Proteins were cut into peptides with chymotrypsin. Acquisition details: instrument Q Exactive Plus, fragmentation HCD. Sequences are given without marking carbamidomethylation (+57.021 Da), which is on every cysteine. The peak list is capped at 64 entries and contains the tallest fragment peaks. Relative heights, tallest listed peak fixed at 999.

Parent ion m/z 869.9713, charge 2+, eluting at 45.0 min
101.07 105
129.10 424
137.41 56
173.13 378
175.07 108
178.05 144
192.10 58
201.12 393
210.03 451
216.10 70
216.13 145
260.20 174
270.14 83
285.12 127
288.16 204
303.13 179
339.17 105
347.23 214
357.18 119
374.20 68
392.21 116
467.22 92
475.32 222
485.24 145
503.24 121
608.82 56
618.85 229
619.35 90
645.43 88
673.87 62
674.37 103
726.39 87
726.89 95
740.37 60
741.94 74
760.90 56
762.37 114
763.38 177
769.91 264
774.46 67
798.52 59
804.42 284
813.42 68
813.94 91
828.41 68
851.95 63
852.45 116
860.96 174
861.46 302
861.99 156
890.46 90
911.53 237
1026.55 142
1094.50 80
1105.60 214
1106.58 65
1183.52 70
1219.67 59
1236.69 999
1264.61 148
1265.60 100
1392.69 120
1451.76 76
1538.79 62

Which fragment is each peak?
1236.69 y11, 201.12 b2, 173.13 a2, 861.46 prec-NH3^2, 804.42 b15^2, 769.91 y14^2, 911.53 y8, 618.85 y11^2, 475.32 y4, 347.23 y3, 288.16 b3, 303.13 internal-SSQ, 860.96 prec-H2O^2, 260.20 y2, 1264.61 b12, 216.13 internal-KS, 485.24 b5-H2O, 1026.55 y9, 285.12 internal-SSQ-H2O, 503.24 b5, 1392.69 b13, 357.18 b4-H2O, 175.07 internal-SS, 101.07 imm Q, 674.37 y12-NH3^2, 726.89 y13^2 iso1, 645.43 y6, 726.39 y13^2, 270.14 b3-H2O, 1094.50 b10, 1451.76 y13, 216.10 internal-SQ, 828.41 b8, 1538.79 y14, 673.87 y12-H2O^2, 740.37 b14^2, 1219.67 y11-NH3, 760.90 y14-H2O^2

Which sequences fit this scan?
SLSSQPIDHEGIKSKL
Confidence: 99%